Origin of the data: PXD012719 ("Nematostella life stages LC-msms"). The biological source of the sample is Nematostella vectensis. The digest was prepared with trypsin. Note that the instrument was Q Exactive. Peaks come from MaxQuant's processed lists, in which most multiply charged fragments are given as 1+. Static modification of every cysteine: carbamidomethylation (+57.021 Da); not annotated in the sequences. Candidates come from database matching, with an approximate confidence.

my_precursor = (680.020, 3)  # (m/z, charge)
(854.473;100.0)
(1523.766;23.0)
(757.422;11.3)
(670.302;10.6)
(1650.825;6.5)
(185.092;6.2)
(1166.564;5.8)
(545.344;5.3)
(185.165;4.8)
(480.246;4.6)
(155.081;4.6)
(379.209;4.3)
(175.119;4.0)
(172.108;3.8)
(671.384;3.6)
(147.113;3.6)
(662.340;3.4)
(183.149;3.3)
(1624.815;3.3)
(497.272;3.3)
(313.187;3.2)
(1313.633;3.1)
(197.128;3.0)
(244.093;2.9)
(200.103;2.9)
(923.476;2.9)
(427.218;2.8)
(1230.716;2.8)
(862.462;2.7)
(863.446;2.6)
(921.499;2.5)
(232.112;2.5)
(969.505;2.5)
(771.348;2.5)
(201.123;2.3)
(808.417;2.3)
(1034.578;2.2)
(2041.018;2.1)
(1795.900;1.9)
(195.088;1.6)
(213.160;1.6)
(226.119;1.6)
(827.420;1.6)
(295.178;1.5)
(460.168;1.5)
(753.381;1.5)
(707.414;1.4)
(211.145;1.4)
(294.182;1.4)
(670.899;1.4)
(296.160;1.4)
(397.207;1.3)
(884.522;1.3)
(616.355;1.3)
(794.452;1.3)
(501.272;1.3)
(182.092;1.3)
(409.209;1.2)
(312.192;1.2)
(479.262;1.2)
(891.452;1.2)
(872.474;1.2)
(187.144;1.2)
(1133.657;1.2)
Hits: {"QALTTPLTDQDPPDLKER": 0.99}
PTMs: none
Formula: C87H144N24O32
Intensity explained: 72%
Backbone bonds with an ion: 10 of 17
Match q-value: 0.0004
Protein match: Replication factor C subunit 1 (NEMVEDRAFT_v1g132328, A7SUL3)
Location: 639-656
Order not fixed by the main ion series: Q1-A2, P6-L7, T8-Q10, P13-D14, L15-E17
Matched peaks:
(854.473;100.0) "y7"
(1523.766;23.0) "y13"
(757.422;11.3) "y6"
(670.302;10.6) "PLTDQD internal"
(1650.825;6.5) "?"
(185.092;6.2) "?"
(1166.564;5.8) "b11-H2O"
(545.344;5.3) "y4"
(185.165;4.8) "?"
(480.246;4.6) "?"
(155.081;4.6) "?"
(379.209;4.3) "y6²⁺"
(175.119;4.0) "y1"
(172.108;3.8) "a2"
(671.384;3.6) "?"
(147.113;3.6) "?"
(662.340;3.4) "?"
(183.149;3.3) "PL-CO internal"
(1624.815;3.3) "y14"
(497.272;3.3) "b5-H2O"
(313.187;3.2) "b3"
(1313.633;3.1) "y11"
(197.128;3.0) "?"
(244.093;2.9) "DQ internal"
(200.103;2.9) "b2"
(923.476;2.9) "b9-H2O"
(427.218;2.8) "PLTD internal"
(1230.716;2.8) "?"
(862.462;2.7) "?"
(863.446;2.6) "y15²⁺"
(921.499;2.5) "?"
(232.112;2.5) "?"
(969.505;2.5) "y8"
(771.348;2.5) "?"
(201.123;2.3) "?"
(808.417;2.3) "?"
(1034.578;2.2) "?"
(2041.018;2.1) "?"
(1795.900;1.9) "?"
(195.088;1.6) "?"
(213.160;1.6) "?"
(226.119;1.6) "?"
(827.420;1.6) "?"
(295.178;1.5) "b3-H2O"
(460.168;1.5) "TDQD internal"
(753.381;1.5) "y13-H2O²⁺"
(707.414;1.4) "b7-H2O"
(211.145;1.4) "PL internal"
(294.182;1.4) "TPL-H2O internal"
(670.899;1.4) "?"
(296.160;1.4) "b3-NH3"
(397.207;1.3) "b4-NH3"
(884.522;1.3) "?"
(616.355;1.3) "?"
(794.452;1.3) "?"
(501.272;1.3) "?"
(182.092;1.3) "b2-H2O"
(409.209;1.2) "?"
(312.192;1.2) "TPL internal"
(479.262;1.2) "?"
(891.452;1.2) "?"
(872.474;1.2) "?"
(187.144;1.2) "?"
(1133.657;1.2) "?"